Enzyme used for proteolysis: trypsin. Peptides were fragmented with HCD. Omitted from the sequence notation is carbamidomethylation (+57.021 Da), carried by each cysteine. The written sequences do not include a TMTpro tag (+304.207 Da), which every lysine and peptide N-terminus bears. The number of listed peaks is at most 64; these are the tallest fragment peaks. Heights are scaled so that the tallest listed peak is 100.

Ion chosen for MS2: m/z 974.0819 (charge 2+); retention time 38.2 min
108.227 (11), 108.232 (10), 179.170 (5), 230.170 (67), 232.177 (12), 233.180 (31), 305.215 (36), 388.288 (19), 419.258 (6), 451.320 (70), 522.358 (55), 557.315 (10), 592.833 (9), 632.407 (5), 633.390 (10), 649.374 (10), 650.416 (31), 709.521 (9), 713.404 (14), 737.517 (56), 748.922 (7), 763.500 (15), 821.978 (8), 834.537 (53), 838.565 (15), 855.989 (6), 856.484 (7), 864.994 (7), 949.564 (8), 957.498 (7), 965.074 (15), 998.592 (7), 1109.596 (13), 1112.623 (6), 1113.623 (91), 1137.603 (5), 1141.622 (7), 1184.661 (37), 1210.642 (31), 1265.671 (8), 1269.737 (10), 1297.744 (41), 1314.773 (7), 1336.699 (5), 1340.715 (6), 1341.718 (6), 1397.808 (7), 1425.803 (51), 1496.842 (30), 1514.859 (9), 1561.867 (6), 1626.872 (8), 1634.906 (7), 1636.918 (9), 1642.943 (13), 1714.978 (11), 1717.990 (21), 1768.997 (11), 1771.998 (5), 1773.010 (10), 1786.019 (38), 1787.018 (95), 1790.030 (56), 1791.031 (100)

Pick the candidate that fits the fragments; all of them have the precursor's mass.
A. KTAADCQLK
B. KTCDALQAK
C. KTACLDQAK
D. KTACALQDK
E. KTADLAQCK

B; KTCDALQAK. Counting the matched b and y ions gives 7 for A, 21 for B, 13 for C, 7 for D and 7 for E.

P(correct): 0.99
Fragment matches: 305.215: whole tag, 451.320: y1, 522.358: y2, 557.315: b4 2+, 592.833: b5 2+, 632.407: y3-H2O, 633.390: y3-NH3, 649.374: b6 2+, 650.416: y3, 709.521: a1, 713.404: b7 2+, 737.517: b1, 748.922: b8 2+, 763.500: y4, 834.537: y5, 838.565: b2, 949.564: y6, 965.074: precursor-H2O 2+, 998.592: b3, 1109.596: y7, 1113.623: b4, 1184.661: b5, 1210.642: y8, 1297.744: b6, 1397.808: a7, 1425.803: b7, 1496.842: b8